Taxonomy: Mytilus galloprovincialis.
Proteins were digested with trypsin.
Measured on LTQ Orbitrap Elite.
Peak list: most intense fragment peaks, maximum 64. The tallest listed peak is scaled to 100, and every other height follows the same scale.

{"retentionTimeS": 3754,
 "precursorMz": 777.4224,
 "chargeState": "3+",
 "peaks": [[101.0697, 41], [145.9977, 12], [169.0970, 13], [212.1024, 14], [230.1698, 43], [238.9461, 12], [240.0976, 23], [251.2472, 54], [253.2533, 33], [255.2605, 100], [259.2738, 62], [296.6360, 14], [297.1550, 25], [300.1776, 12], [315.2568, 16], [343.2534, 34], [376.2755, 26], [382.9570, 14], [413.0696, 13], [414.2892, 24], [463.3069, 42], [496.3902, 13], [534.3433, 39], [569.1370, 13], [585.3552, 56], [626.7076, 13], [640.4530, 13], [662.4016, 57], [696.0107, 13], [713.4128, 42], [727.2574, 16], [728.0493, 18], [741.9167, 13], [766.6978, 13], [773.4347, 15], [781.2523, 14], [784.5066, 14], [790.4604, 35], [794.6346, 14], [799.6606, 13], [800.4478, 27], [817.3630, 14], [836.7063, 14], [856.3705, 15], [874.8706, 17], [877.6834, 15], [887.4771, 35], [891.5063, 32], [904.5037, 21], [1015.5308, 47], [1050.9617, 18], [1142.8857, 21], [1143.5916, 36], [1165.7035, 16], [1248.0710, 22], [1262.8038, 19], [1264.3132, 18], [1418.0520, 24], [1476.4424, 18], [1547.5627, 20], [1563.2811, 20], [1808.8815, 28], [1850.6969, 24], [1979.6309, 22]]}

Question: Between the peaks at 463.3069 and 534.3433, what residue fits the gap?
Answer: Difference 71.0364, in line with alanine (A) (residue mass 71.0371).

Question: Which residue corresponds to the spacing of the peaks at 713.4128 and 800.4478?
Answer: Observed 87.0350, residue mass 87.0320, matched to serine (S).

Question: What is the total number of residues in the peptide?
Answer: 18 residues.

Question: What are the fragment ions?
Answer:
  376.2755 y1 +K[+229.1629]
  463.3069 y2 +S
  534.3433 y3 +A
  662.4016 y4 +Q
  790.4604 y5 +Q
  891.5063 y6 +T
  343.2534 b1 +[+229.1629]-I
  414.2892 b2 +A
  585.3552 b4 +GN
  713.4128 b5 +Q
  800.4478 b6 +S
  887.4771 b7 +S
  1015.5308 b8 +Q
  1143.5916 b9 +Q
  773.4347 y5-NH3
  315.2568 a1
  297.1550 int QPA
  101.0697 immonium Q
  230.1698 whole tag

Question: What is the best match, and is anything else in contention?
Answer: [+229.1629]-IAGNQSSQQPAQTQQASK[+229.1629], probability 0.99

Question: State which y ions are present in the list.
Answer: y1, y2, y3, y4, y5 and y6.

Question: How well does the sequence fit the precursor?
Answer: Using the theoretical m/z of 777.4203, one obtains an error of +2.7 ppm.

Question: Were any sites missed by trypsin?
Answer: None present.